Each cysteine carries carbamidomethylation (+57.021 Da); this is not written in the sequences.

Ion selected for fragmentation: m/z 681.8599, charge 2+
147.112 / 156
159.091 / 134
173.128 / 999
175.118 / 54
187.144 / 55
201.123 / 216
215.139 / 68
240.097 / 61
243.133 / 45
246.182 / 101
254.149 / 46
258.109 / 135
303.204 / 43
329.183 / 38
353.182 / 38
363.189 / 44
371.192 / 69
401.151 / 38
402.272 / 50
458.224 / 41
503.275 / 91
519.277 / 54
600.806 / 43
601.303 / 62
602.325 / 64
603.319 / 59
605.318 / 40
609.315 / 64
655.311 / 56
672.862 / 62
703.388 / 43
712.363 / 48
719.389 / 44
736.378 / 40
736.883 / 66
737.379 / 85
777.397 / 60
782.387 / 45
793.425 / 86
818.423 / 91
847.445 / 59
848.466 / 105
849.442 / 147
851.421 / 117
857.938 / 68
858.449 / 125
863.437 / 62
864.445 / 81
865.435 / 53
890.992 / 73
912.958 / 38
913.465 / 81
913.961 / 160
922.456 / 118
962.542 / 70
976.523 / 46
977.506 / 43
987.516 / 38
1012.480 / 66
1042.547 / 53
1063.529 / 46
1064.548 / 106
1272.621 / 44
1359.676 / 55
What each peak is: y1+ 147.112, y2+ 246.182, y3+ 303.204, y4+ 402.272, y6+ 719.389, y7+ 847.445, b2+ 201.123, a2+ 173.128, precursor-H2O++ 672.862, imm. W 159.091
Call: VTEVSQWMVGVK (very strong, 98%)
Modified residues: none | Chemical formula: C61H99N15O18S | Error: +2.9 ppm | Intensity explained: 34% | Cleavages seen: 7 of 11 | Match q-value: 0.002 | From protein: Steroid receptor RNA activator 1 (Sra1, G3I585) | Protein positions: 188-199 | Organism: Cricetulus griseus | Measured neutral mass: 1361.705 Da | Order not shown by the fragments: V1-T2, E3-S5, W7-M8

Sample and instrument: The specimen is from Cricetulus griseus. Recorded for this sample: strain: CHO-K1 (monoclonal antibody producing); material: cells; medium: SFM-II; treatment: 37 °C (no shift). Protease: trypsin. Acquisition: HCD on Orbitrap Eclipse.